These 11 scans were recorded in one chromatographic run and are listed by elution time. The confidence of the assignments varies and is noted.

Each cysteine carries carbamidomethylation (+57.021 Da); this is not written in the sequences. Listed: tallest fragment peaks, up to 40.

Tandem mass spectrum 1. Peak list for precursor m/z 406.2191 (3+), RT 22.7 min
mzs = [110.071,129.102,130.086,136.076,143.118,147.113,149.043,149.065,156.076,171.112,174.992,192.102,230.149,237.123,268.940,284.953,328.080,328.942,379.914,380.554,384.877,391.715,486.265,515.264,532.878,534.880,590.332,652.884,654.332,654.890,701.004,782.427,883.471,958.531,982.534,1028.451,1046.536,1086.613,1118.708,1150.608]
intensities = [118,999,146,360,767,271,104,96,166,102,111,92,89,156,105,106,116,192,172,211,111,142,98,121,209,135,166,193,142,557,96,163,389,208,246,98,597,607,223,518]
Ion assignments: 147.113 = y(1)+ +K, 654.332 = y(5)+, 782.427 = y(6)+ +K, 391.715 = y(6)++, 883.471 = y(7)+ +T, 1046.536 = y(8)+ +Y, 171.112 = b(2)+ +AV, 129.102 = y(1)-H2O+, 130.086 = y(1)-NH3+, 590.332 = y(5)-CH4SO+, 982.534 = y(8)-CH4SO+, 515.264 = y(8)-NH3++, 143.118 = a(2)+, 136.076 = immonium Y
Potential peptides:
1. AVYTKMM[Oxidation]TKK | 0.60
2. AVYTKM[Oxidation]MTKK | 0.40
The peaks do not settle the modification site.
Source protein: Glucose-6-phosphate 1-dehydrogenase (G6PD, P11413) | Species: Homo sapiens | Observed mass: 1215.635 Da

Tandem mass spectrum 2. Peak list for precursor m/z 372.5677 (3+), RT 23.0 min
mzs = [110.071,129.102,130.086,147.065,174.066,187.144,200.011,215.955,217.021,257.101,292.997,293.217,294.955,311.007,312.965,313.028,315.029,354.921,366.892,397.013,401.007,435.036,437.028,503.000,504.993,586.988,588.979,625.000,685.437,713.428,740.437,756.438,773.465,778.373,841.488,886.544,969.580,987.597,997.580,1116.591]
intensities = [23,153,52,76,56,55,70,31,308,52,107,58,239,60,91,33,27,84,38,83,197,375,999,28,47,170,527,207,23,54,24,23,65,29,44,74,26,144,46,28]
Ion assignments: 773.465 = y(6)+, 886.544 = y(7)+ +L, 987.597 = y(8)+ +T, 969.580 = b(8)+, 129.102 = y(1)-H2O+, 130.086 = y(1)-NH3+, 756.438 = y(6)-NH3+, 366.892 = precursor-NH3+++
Potential peptides:
1. KTLQRTLQK | 0.90
Modified residues: none | Calculated monoisotopic mass: 1114.6822 Da | Bonds covered: 4 of 8 | Source protein: U4/U6 small nuclear ribonucleoprotein Prp31 (PRPF31, Q8WWY3) | Species: Homo sapiens | Observed mass: 1114.681 Da

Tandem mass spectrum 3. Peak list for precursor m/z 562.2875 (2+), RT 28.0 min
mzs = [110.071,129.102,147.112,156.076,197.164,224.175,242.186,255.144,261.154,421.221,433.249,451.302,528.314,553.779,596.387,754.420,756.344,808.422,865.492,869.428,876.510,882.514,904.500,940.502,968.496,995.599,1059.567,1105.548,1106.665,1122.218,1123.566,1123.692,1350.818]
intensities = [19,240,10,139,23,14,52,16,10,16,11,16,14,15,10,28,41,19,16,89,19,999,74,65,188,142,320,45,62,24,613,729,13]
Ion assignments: 156.076 = y(1)+ +H, 255.144 = y(2)+ +V, 808.422 = y(6)+, 756.344 = b(6)+, 869.428 = b(7)+ +L, 968.496 = b(8)+ +V, 904.500 = b(8)-CH4SO+, 940.502 = a(8)+, 1123.566 = precursor+, 110.071 = immonium H
Potential peptides:
1. SLDRHM[Oxidation]LVH | 0.90
Modified residues: oxidation on M6 | Calculated monoisotopic mass: 1122.5604 Da | Bonds covered: 4 of 8 | Source protein: Ras-responsive element-binding protein 1 (RREB1, Q92766) | Species: Homo sapiens | Observed mass: 1122.560 Da

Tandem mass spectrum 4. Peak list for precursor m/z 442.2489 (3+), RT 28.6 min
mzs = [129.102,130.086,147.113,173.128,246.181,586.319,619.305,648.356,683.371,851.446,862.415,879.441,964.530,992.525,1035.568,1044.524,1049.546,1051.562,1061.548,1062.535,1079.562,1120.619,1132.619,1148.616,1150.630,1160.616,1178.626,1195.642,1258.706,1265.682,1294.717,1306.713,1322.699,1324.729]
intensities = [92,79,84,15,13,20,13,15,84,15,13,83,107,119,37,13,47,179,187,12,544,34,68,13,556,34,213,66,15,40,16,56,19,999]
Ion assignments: 147.113 = y(1)+ +K, 246.181 = y(2)+ +V, 648.356 = b(5)+, 879.441 = b(8)+ +SGS, 992.525 = b(9)+ +I, 1079.562 = b(10)+ +S, 1178.626 = b(11)+ +V, 129.102 = y(1)-H2O+, 130.086 = y(1)-NH3+, 1150.630 = y(11)-H2O+, 862.415 = b(8)-NH3+, 1061.548 = b(10)-H2O+, 1062.535 = b(10)-NH3+, 1160.616 = b(11)-H2O+, 851.446 = a(8)+, 964.530 = a(9)+, 1051.562 = a(10)+, 1324.729 = precursor+
Potential peptides:
1. RTFSRSGSISVK | 0.90
Modified residues: none | Calculated monoisotopic mass: 1323.7259 Da | Bonds covered: 5 of 11 | Source protein: Arginine/serine-rich protein PNISR (PNISR, Q8TF01) | Species: Homo sapiens | Observed mass: 1323.725 Da

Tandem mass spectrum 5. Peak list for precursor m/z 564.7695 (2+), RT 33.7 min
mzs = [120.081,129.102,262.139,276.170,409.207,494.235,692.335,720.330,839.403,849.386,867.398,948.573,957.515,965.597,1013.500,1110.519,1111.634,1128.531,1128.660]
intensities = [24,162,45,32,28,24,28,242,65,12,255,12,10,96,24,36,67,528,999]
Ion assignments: 262.139 = y(2)+ +KD, 409.207 = y(3)+ +F, 494.235 = b(4)+, 720.330 = b(6)+ +PE, 867.398 = b(7)+ +F, 849.386 = b(7)-H2O+, 692.335 = a(6)+, 839.403 = a(7)+, 1128.531 = precursor+, 120.081 = immonium F
Potential peptides:
1. SRYSPEFKD | 0.90
Modified residues: none | Calculated monoisotopic mass: 1127.5247 Da | Bonds covered: 3 of 8 | Source protein: Small ribosomal subunit protein uS7m (MRPS7, Q9Y2R9) | Species: Homo sapiens | Observed mass: 1127.524 Da

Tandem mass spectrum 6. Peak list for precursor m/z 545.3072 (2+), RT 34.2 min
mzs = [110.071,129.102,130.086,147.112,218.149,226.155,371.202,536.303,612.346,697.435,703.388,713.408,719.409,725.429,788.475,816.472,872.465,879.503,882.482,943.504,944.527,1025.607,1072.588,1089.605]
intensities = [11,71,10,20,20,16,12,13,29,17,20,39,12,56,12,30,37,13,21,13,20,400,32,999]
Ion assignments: 147.112 = y(1)+ +K, 218.149 = y(2)+ +A, 719.409 = y(6)+, 371.202 = b(3)+ +RVD, 612.346 = b(5)+ +QI, 725.429 = b(6)+ +I, 872.465 = b(7)+ +M[Oxidation], 943.504 = b(8)+ +A, 129.102 = y(1)-H2O+, 130.086 = y(1)-NH3+, 879.503 = b(8)-CH4SO+, 697.435 = a(6)+, 536.303 = precursor-H2O++, 1089.605 = precursor+
Potential peptides:
1. RVDQIIM[Oxidation]AK | 0.90
Modified residues: oxidation on M7 | Calculated monoisotopic mass: 1088.6012 Da | Bonds covered: 5 of 8 | Source protein: T-complex protein 1 subunit theta (CCT8, P50990) | Species: Homo sapiens | Observed mass: 1088.600 Da

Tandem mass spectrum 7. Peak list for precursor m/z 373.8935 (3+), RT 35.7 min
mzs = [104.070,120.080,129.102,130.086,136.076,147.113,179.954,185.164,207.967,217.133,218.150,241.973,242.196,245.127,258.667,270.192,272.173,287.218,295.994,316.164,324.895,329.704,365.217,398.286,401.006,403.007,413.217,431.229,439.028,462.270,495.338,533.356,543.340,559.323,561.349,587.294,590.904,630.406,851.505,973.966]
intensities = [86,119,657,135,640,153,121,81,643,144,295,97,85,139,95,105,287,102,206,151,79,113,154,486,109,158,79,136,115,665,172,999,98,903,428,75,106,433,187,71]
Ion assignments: 147.113 = y(1)+ +K, 218.150 = y(2)+ +A, 365.217 = y(3)+ +F, 462.270 = y(4)+ +P, 559.323 = y(5)+ +P, 270.192 = b(2)+ +RL, 398.286 = b(3)+ +K, 561.349 = b(4)+ +Y, 329.704 = b(5)++ +P, 129.102 = y(1)-H2O+, 130.086 = y(1)-NH3+, 543.340 = b(4)-H2O+, 272.173 = b(4)-H2O++, 242.196 = a(2)+, 533.356 = a(4)+, 217.133 = int PF-CO, 245.127 = int PF, 316.164 = int PFA, 413.217 = int PPFA, 120.080 = immonium F, 136.076 = immonium Y
Potential peptides:
1. RLKYPPFAK | 0.99
Modified residues: none | Calculated monoisotopic mass: 1118.6600 Da | Bonds covered: 7 of 8 | Source protein: 3'-5' exoribonuclease 1 (ERI1, Q8IV48) | Species: Homo sapiens | Observed mass: 1118.659 Da

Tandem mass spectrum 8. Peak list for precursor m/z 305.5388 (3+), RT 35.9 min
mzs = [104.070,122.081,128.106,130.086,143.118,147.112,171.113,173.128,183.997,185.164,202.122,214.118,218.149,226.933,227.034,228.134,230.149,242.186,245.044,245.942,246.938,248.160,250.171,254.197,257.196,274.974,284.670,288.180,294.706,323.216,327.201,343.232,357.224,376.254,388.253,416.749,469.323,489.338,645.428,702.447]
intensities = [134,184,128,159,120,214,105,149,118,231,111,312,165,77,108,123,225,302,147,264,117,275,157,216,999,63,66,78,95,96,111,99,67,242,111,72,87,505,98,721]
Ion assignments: 147.112 = y(1)+ +K, 248.160 = y(2)+ +T, 376.254 = y(3)+ +K, 489.338 = y(4)+ +L, 294.706 = y(5)++ +V, 645.428 = y(6)+ +G, 323.216 = y(6)++, 702.447 = y(7)+ +G, 327.201 = b(4)+, 130.086 = y(1)-NH3+, 230.149 = y(2)-H2O+, 185.164 = a(2)+, 242.186 = a(3)+, 143.118 = int LG-CO, 171.113 = int LG, 214.118 = int GGV, 228.134 = int LGG, 343.232 = int LKT
Potential peptides:
1. VLGGVLKTK | 0.99
Modified residues: none | Calculated monoisotopic mass: 913.5961 Da | Bonds covered: 7 of 8 | Source protein: E3 ubiquitin-protein ligase RNF169 (RNF169, Q8NCN4) | Species: Homo sapiens | Observed mass: 913.595 Da

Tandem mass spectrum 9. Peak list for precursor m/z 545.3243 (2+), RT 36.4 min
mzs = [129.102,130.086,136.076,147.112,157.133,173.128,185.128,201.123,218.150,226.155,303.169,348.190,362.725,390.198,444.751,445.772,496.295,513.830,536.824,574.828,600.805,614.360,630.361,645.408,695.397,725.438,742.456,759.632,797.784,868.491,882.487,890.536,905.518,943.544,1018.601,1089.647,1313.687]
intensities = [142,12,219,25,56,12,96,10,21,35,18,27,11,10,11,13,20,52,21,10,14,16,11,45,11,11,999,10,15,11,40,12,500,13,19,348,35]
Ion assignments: 147.112 = y(1)+ +K, 645.408 = y(6)+, 742.456 = y(7)+ +P, 905.518 = y(8)+ +Y, 1018.601 = y(9)+ +L, 185.128 = b(2)+ +AL, 348.190 = b(3)+ +Y, 129.102 = y(1)-H2O+, 130.086 = y(1)-NH3+, 362.725 = y(7)-H2O++, 444.751 = y(8)-NH3++, 157.133 = a(2)+, 1089.647 = precursor+, 136.076 = immonium Y
Potential peptides:
1. ALYPVGRVSK | 0.99
Modified residues: none | Calculated monoisotopic mass: 1088.6342 Da | Bonds covered: 5 of 9 | Source protein: Histone-lysine N-methyltransferase 2A (KMT2A, Q03164) | Species: Homo sapiens | Observed mass: 1088.634 Da

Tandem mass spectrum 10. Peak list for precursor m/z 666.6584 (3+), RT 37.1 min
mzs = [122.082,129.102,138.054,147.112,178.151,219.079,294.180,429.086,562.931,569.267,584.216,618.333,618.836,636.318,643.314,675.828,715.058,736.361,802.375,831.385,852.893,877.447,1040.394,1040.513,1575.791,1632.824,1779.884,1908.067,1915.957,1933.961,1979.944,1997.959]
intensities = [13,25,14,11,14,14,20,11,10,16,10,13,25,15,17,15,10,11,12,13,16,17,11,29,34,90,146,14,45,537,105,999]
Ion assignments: 147.112 = y(1)+ +K, 294.180 = y(2)+ +F, 675.828 = y(13)++, 1575.791 = y(15)+ +PK, 1632.824 = y(16)+ +G, 1779.884 = y(17)+ +F, 219.079 = b(2)+ +AM[Oxidation], 802.375 = b(16)++, 852.893 = b(17)++ +T, 129.102 = y(1)-H2O+, 1997.959 = precursor+
Potential peptides:
1. AM[Oxidation]FGPKGFGRGGAESHTFK | 0.90
Modified residues: oxidation on M2 | Calculated monoisotopic mass: 1996.9578 Da | Bonds covered: 7 of 18 | Source protein: Cysteine-rich protein 1 (CRIP1, P50238) | Species: Homo sapiens | Observed mass: 1996.953 Da

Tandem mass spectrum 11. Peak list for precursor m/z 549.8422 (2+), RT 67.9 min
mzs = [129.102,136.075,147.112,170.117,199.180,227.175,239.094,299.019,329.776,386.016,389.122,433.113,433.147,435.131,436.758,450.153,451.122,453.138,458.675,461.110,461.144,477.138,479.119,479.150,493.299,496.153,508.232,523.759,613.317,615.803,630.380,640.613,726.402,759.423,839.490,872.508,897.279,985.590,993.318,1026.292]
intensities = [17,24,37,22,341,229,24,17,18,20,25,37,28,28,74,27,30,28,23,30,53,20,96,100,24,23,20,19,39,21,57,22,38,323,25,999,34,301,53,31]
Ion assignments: 147.112 = y(1)+ +K, 630.380 = y(5)+, 759.423 = y(6)+ +E, 872.508 = y(7)+ +L, 436.758 = y(7)++, 985.590 = y(8)+ +L, 493.299 = y(8)++, 227.175 = b(2)+ +IL, 726.402 = b(6)+, 839.490 = b(7)+ +L, 129.102 = y(1)-H2O+, 199.180 = a(2)+
Potential peptides:
1. ILLEEQLIK | 0.99
Modified residues: none | Calculated monoisotopic mass: 1097.6696 Da | Bonds covered: 7 of 8 | Source protein: Tyrosine-protein kinase ITK/TSK (ITK, Q08881) | Species: Homo sapiens | Observed mass: 1097.670 Da

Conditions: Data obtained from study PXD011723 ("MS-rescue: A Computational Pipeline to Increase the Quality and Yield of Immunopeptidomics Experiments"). Biological source: Homo sapiens. Take into account that no protease digestion was applied to these peptides. Spectrometer: Orbitrap Fusion Lumos.